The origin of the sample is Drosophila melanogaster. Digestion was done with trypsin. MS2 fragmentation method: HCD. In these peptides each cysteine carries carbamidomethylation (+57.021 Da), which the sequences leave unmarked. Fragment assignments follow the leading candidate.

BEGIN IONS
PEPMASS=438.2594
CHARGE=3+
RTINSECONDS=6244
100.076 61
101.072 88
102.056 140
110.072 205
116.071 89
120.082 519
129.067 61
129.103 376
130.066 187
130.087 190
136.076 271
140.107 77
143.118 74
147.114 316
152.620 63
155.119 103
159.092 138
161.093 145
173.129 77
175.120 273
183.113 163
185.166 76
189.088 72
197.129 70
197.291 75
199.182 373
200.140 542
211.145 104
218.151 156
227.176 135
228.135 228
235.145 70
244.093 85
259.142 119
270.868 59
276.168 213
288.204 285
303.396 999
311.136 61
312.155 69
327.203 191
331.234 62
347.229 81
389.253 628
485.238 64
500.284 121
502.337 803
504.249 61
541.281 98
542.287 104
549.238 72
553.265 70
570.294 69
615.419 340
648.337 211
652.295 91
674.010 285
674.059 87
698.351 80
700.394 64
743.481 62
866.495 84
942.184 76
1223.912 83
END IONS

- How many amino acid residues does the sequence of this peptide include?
  Peptide length = 11 residues.

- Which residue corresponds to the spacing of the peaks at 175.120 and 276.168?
  The step is 101.048; threonine (T) has residue mass 101.048 and matches it.

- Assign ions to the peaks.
  175.120 y1 +R | 276.168 y2 +T | 389.253 y3 +L | 502.337 y4 +L | 615.419 y5 +I | 743.481 y6 +Q | 228.135 b2 +NI | 327.203 b3 +V | 570.294 b5 +NE | 698.351 b6 +Q | 259.142 y2-NH3 | 553.265 b5-NH3 | 200.140 a2 | 485.238 int. NEQI | 101.072 immonium Q | 102.056 immonium E

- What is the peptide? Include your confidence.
  NIVNEQILLTR
Assignment confidence: 99%

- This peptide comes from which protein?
  Very long-chain specific acyl-CoA dehydrogenase, mitochondrial (CG7461-RB, C9QPI7), residues 546 to 556; number of other genes with the same peptide: 1.

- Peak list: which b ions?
  b2, b3, b5 and b6.

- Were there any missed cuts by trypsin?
  No missed sites.

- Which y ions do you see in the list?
  y1, y2, y3, y4, y5 and y6.